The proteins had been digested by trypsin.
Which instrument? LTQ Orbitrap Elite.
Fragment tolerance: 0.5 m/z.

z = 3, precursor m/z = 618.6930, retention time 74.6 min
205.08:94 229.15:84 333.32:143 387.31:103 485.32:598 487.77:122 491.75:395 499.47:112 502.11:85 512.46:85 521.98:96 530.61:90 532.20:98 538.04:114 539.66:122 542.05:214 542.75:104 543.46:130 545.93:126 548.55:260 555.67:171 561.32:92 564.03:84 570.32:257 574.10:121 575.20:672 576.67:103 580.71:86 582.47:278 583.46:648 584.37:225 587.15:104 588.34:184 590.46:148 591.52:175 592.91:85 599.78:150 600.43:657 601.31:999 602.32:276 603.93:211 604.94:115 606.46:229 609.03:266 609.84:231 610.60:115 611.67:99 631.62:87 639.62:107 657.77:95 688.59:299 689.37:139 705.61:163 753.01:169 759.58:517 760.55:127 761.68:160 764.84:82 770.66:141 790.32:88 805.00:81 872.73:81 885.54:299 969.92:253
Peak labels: 333.32 is y(3), 485.32 is y(9)(2+), 491.75 is b(10)(2+), 499.47 is b(5), 548.55 is b(11)(2+), 570.32 is b(6), 575.20 is y(5) or b(12)-H2O(2+), 599.78 is y(11)(2+), 688.59 is y(6), 759.58 is y(7), 760.55 is y(7) M+1, 761.68 is b(15)(2+), 770.66 is b(8), 805.00 is b(16)(2+), 872.73 is y(8), 885.54 is b(9)
ID: KGDVVASIDPLALELSVK
Match confidence: confident
Mods: none
Mass error: +3.3 ppm
Intensity explained: 33%
Bond coverage: 10 of 17
Measured neutral mass: 1853.057 Da